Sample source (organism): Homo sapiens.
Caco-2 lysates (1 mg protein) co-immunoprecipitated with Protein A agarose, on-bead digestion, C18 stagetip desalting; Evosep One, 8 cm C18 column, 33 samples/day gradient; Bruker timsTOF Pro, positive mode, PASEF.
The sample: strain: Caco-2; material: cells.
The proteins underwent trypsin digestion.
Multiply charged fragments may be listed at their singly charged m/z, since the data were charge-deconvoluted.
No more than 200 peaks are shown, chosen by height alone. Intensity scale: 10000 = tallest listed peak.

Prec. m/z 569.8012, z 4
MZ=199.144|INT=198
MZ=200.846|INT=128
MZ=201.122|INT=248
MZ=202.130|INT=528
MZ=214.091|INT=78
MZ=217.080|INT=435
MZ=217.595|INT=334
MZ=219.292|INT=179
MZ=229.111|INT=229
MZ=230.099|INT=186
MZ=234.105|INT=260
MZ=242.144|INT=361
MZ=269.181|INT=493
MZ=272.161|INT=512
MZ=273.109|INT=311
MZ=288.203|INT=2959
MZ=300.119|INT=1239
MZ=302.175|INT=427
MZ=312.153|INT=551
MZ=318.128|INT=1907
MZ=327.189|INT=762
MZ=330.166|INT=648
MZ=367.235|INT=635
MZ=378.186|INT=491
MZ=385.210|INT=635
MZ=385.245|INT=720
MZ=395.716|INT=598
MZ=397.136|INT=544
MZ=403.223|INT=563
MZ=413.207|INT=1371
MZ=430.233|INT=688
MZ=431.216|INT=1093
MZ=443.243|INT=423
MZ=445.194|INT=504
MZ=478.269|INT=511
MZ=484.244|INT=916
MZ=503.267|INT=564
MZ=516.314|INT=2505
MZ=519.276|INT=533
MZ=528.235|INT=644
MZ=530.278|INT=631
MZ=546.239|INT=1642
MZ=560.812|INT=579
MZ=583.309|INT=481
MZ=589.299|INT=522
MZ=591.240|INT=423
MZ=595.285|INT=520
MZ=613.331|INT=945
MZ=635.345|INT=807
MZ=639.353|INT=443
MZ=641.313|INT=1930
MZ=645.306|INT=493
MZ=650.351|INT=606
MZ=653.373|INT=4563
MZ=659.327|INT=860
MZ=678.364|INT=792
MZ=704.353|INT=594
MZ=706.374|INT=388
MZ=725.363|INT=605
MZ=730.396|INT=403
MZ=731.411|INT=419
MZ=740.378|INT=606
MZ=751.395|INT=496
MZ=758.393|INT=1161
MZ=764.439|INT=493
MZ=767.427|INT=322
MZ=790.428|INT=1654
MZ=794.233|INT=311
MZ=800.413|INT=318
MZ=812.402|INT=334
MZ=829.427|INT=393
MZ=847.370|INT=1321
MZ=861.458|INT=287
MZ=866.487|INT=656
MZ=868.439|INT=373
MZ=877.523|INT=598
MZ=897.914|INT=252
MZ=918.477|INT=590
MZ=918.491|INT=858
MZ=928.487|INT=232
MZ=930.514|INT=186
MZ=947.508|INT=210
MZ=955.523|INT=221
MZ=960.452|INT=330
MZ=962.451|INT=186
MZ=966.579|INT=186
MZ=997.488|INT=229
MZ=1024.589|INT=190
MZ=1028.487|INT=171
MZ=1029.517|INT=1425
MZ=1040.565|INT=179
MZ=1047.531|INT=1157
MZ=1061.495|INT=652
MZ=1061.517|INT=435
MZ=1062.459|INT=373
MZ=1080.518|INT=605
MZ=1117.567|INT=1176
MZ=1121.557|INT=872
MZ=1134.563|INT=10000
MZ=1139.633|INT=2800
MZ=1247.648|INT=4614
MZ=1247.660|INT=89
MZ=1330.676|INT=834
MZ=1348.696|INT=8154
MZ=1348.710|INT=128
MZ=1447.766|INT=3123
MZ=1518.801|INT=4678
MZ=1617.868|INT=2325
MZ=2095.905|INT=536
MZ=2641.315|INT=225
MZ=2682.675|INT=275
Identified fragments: 288.203 (y2), 516.314 (y4), 653.373 (y5), 327.189 (y5++), 790.428 (y6), 395.716 (y6++), 918.491 (y8), 1047.531 (y9), 1134.563 (y10), 1247.648 (y11), 1348.696 (y12), 1447.766 (y13), 1518.801 (y14), 1617.868 (y15), 330.166 (b3), 445.194 (b4), 546.239 (b5), 659.327 (b6), 758.393 (b7), 829.427 (b8), 928.487 (b9), 1029.517 (y9-H2O), 1330.676 (y12-H2O), 751.395 (y14-NH3++), 312.153 (b3-H2O), 528.235 (b5-H2O), 641.313 (b6-H2O), 740.378 (b7-H2O), 201.122 (a2), 302.175 (a3), 730.396 (a7), 217.080 (int. TD), 272.161 (int. AVT), 300.119 (int. TDT-H2O), 318.128 (int. TDT), 385.245 (int. TLVA), 431.216 (int. ITDT)
Candidate: DITDTLVAVTISEGAHHLDLR
Confidence: near certain, 99%
Modified residues: none
Molecular formula: C98H162N28O34
Mass error: -2.3 ppm
Intensity explained: 65%
From protein: Lysosomal Pro-X carboxypeptidase (PRCP, P42785)
Position in protein: 440-460
Neutral mass: 2275.176 Da
Residues whose order the peaks leave open: D1-T3, G14-A15, L18-D19, L20-R21